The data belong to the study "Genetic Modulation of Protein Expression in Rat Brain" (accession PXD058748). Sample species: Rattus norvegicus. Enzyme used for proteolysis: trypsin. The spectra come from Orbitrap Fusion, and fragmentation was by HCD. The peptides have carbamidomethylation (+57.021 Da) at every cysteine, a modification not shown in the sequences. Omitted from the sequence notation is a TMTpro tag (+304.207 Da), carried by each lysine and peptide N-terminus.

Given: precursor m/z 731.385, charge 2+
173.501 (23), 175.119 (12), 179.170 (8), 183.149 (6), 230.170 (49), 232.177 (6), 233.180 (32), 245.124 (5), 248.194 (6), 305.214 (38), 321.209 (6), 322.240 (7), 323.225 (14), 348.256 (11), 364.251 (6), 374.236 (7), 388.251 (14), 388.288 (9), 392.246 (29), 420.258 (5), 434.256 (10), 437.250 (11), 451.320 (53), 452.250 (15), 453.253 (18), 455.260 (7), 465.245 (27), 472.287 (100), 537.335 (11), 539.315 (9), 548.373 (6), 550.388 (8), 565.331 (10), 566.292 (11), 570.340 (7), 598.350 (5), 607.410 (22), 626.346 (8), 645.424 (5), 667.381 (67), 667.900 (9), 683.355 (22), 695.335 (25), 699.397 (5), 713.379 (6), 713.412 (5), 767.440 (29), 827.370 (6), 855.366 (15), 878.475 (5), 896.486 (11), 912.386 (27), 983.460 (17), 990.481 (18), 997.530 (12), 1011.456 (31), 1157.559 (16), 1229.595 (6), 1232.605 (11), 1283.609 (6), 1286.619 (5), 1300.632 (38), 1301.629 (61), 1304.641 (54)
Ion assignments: 305.214 [tag ion]; 437.250 [a1]; 451.320 [y1]; 465.245 [b1]; 550.388 [y2]; 566.292 [b2]; 607.410 [y3]; 695.335 [b3]; 767.440 [y4]; 827.370 [a4]; 855.366 [b4]; 878.475 [y5-H2O]; 896.486 [y5]; 912.386 [b5]; 983.460 [a6]; 997.530 [y6]; 1011.456 [b6]
Ranked matches:
1) CTECGVK [0.99]
Matched intensity: 31% | Bond coverage: 6 of 6 | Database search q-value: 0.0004 | Taxon: Rattus norvegicus | Order not fixed by the main ion series: none